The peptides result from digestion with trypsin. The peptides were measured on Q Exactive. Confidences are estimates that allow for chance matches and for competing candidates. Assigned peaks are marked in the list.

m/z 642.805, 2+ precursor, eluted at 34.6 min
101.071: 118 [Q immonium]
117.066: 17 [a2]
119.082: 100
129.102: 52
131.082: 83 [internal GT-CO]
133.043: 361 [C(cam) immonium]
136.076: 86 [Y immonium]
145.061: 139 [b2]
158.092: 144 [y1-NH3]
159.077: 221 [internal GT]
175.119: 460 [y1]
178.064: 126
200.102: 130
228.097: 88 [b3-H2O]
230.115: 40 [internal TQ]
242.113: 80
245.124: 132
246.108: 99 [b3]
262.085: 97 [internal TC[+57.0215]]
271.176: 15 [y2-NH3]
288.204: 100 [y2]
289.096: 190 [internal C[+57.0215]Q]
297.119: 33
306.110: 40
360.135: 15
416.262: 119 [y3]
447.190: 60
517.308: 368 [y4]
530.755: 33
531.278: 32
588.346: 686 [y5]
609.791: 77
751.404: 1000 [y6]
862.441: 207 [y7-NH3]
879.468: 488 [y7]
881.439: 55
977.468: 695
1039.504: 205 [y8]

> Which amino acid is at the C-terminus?
Arginine (R)

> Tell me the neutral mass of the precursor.
Mass (neutral) 1283.595 Da, computed as (m/z − 1.00728) × 2.

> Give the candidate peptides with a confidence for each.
{"SGTC[+57.0215]QYATQLR": "confident"}

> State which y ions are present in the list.
y1, y2, y3, y4, y5, y6, y7 and y8.